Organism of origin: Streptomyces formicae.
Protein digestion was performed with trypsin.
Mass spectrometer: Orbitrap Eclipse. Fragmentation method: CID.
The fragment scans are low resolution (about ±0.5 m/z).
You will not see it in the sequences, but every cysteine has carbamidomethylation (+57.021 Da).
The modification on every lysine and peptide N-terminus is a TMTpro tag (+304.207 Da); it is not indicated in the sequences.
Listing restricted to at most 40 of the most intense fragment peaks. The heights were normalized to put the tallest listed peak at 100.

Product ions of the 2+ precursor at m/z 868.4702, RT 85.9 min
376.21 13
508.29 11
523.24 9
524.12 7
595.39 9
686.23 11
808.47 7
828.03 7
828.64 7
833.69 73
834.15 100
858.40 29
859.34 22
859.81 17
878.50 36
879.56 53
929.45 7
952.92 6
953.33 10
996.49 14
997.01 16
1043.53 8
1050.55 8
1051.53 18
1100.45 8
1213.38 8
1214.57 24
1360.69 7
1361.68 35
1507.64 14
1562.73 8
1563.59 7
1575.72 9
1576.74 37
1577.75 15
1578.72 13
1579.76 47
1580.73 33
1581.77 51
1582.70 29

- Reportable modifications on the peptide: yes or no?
  No modifications to list.

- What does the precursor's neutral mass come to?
  With 1.00728 as the proton mass, (m/z − 1.00728) × 2 = 1734.926 Da.

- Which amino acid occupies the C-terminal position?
  R = arginine.

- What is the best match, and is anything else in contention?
  AFYGDALGLSVYR
ID confidence: very strong, 99%

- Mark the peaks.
  376.21 (b1); 523.24 (b2); 686.23 (b3); 858.40 (b5); 878.50 (y8); 929.45 (b6); 1050.55 (y10); 1213.38 (y11); 1360.69 (y12)

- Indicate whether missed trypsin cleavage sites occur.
  The peptide contains none.

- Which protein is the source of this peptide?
  Lactoylglutathione lyase-related lyase (KY5_0936, A0A291Q3A7), residues 21 to 33.

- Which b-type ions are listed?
  b1, b2, b3, b5 and b6.